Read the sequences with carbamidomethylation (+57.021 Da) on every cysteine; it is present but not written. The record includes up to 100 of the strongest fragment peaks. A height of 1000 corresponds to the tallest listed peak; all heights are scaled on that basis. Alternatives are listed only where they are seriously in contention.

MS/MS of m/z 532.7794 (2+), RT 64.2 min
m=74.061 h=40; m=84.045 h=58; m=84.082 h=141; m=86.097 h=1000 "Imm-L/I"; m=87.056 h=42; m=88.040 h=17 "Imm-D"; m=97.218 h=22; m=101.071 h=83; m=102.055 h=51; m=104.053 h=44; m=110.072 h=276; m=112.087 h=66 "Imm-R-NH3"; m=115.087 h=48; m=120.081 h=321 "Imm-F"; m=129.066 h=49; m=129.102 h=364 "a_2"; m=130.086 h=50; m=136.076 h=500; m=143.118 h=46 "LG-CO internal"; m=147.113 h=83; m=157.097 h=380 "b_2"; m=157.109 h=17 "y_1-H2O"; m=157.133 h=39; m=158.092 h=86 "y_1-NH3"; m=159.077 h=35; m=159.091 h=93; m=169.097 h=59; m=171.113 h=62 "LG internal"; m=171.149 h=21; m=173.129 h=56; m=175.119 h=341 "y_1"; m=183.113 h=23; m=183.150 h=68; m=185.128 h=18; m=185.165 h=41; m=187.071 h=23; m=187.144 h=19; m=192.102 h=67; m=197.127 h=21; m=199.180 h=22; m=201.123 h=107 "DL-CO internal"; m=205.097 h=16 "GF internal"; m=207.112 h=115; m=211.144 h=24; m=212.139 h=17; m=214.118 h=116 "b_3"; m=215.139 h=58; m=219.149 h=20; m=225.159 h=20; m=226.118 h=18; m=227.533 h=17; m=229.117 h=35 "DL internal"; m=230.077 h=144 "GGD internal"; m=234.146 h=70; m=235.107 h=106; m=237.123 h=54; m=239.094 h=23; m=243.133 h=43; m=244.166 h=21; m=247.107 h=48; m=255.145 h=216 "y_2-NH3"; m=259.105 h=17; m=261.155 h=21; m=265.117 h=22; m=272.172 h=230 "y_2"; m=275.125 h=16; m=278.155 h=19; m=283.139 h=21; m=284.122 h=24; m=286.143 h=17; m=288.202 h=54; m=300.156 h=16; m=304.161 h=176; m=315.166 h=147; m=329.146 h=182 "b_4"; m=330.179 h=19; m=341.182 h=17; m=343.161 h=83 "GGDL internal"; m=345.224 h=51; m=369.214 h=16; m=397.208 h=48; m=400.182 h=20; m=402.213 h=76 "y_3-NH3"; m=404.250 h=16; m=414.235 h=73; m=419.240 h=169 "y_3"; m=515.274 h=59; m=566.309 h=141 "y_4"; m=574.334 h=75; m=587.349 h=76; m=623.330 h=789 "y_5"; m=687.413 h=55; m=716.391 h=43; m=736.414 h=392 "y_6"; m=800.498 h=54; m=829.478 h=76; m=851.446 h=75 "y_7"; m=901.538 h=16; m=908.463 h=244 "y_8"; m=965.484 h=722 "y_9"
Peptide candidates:
1. VGGDLGFFPR	0.99
Calculated mass: 1063.5451 Da | Precursor error: -0.8 ppm | Matched intensity: 62% | Backbone bonds with an ion: 9 of 9 | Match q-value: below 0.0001 | Organism: Myxococcus xanthus

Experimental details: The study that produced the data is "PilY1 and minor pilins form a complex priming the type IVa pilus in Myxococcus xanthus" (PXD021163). Species: Myxococcus xanthus DK 1622. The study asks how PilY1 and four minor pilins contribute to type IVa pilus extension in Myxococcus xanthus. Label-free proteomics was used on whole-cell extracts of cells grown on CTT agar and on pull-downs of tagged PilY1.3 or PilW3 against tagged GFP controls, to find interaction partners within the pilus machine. Experimental condition: strain: DK1622 derivative. Protease for the digest: trypsin. Mass spectrometer: Q Exactive.